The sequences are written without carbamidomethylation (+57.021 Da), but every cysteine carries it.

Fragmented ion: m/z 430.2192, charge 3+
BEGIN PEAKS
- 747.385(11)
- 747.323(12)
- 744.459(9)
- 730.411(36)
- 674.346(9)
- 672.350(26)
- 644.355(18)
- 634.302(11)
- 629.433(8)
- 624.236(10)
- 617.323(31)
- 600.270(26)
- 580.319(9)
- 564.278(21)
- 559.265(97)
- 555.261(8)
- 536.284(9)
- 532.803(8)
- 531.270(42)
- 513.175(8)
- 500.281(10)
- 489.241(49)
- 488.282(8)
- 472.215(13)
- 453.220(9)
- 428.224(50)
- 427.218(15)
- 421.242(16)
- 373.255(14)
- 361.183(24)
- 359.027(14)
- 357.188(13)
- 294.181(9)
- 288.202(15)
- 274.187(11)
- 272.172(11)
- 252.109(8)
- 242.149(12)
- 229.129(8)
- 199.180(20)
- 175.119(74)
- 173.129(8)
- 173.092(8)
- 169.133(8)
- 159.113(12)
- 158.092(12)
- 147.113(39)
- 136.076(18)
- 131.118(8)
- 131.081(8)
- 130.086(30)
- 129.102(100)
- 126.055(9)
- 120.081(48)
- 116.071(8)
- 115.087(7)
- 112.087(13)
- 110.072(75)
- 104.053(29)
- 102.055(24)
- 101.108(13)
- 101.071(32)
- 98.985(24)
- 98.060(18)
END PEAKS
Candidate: RAEAMLQQADR
Confidence: 0.99
Modifications: none; Calculated monoisotopic mass: 1287.6354 Da; Precursor error: +0.3 ppm; Explained intensity: 40%; Backbone bonds with an ion: 7 of 10; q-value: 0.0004; Taxon: Sparus aurata; Measured neutral mass: 1287.636 Da; Order taken from the database: R1-E3, A9-D10
Fragment annotation:
BEGIN PEAKS
- 747.385(11) ?
- 747.323(12) ?
- 744.459(9) ?
- 730.411(36) ?
- 674.346(9) ?
- 672.350(26) b6
- 644.355(18) a6
- 634.302(11) ?
- 629.433(8) ?
- 624.236(10) ?
- 617.323(31) ?
- 600.270(26) y5-NH3
- 580.319(9) ?
- 564.278(21) ?
- 559.265(97) b5
- 555.261(8) ?
- 536.284(9) ?
- 532.803(8) ?
- 531.270(42) a5
- 513.175(8) ?
- 500.281(10) ?
- 489.241(49) y4
- 488.282(8) ?
- 472.215(13) y4-NH3
- 453.220(9) ?
- 428.224(50) b4
- 427.218(15) ?
- 421.242(16) ?
- 373.255(14) ?
- 361.183(24) y3
- 359.027(14) ?
- 357.188(13) b3
- 294.181(9) ?
- 288.202(15) ?
- 274.187(11) ?
- 272.172(11) ?
- 252.109(8) ?
- 242.149(12) ?
- 229.129(8) ?
- 199.180(20) ?
- 175.119(74) y1
- 173.129(8) ?
- 173.092(8) ?
- 169.133(8) ?
- 159.113(12) ?
- 158.092(12) y1-NH3
- 147.113(39) ?
- 136.076(18) ?
- 131.118(8) ?
- 131.081(8) ?
- 130.086(30) ?
- 129.102(100) ?
- 126.055(9) ?
- 120.081(48) ?
- 116.071(8) ?
- 115.087(7) ?
- 112.087(13) R-NH3 immonium
- 110.072(75) ?
- 104.053(29) M immonium
- 102.055(24) E immonium
- 101.108(13) ?
- 101.071(32) Q immonium
- 98.985(24) ?
- 98.060(18) ?
END PEAKS

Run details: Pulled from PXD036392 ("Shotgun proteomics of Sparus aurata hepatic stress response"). Sample origin: Sparus aurata. Experimental condition: material: liver; trial: overcrowding; time: 54 days. Proteins were cut into peptides with trypsin. Acquisition instrument: Q Exactive.